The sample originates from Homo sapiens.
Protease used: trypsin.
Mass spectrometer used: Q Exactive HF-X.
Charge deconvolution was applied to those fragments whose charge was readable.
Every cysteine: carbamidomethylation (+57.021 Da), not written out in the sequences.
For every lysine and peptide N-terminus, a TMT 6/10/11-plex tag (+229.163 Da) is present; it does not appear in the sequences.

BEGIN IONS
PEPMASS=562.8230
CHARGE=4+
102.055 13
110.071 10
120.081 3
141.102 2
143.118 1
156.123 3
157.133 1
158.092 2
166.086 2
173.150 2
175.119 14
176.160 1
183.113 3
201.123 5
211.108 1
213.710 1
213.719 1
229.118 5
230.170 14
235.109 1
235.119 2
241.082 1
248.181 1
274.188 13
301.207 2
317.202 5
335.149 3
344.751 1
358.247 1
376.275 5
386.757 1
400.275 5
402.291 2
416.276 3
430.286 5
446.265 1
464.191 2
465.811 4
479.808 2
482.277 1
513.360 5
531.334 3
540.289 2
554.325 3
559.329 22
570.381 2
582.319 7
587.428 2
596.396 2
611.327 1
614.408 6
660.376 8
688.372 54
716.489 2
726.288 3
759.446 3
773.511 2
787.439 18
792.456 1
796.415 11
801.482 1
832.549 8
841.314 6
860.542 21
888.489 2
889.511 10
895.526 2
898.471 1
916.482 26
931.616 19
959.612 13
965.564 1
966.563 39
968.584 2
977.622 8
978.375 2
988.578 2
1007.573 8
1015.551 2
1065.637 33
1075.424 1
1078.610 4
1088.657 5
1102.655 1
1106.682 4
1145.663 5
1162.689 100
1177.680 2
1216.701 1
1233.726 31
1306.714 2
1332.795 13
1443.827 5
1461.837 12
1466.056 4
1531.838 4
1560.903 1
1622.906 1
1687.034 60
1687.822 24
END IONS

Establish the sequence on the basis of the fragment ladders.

The precursor at m/z 562.8230, charge 4+, has a neutral mass of 2247.263 Da.

Here is the y series, read from the C-terminus and starting from water plus a proton (19.018):
y1 175.119: +156.101 = R
y2 274.188: +99.069 = V
y4 540.289: +266.101 = a gap that fits E + H (order open)
y5 611.327: +71.038 = A
y6 968.584: +357.257 = K(+229.16)
y7 1065.637: +97.053 = P
y8 1162.689: +97.052 = P
y9 1233.726: +71.037 = A
y10 1332.795: +99.069 = V
y11 1461.837: +129.042 = E
y12 1560.903: +99.066 = V
MH+ minus the last y ion: 687.37 = a gap, left open

Reading the b ions from the N-terminus, with a proton (1.007) as the start:
b1 317.202: +316.195 = S with the terminal +229.16
b2 430.286: +113.084 = L/I
b3 559.329: +129.043 = E
b4 688.372: +129.043 = E
b5 787.439: +99.067 = V
b6 916.482: +129.043 = E
b7 1015.551: +99.069 = V

Result: SLEEVEVAPPKA<gap 266.101>VR, incomplete where a mass is shown. Leu and Ile weigh the same, so both are written L.

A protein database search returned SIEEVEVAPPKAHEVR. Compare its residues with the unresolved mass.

HE accounts for the 266.101 gap (calc. 266.102).
The peptide's calculated mass is 2247.263 Da.

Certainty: very strong, 99%
Peak assignments:
- 1162.689: y8
- 688.372: b4
- 1065.637: y7
- 1233.726: y9
- 916.482: b6
- 559.329: b3
- 787.439: b5
- 230.170: intact tag
- 175.119: y1
- 1332.795: y10
- 274.188: y2
- 102.055: imm E
- 1461.837: y11
- 889.511: internal PPKAHE
- 110.071: imm H
- 660.376: a4
- 430.286: b2
- 1145.663: y8-17
- 317.202: b1
- 201.123: internal EV-28
- 229.118: internal EV
- 1443.827: y11-18
- 531.334: a3
- 759.446: a5
- 402.291: a2
- 540.289: y4
- 968.584: y6
- 158.092: y1-17
- 888.489: a6
- 1015.551: b7
- 792.456: internal PKAHE
- 611.327: y5
- 898.471: b6-18
- 1560.903: y12
- 211.108: internal EV-18
- 1216.701: y9-17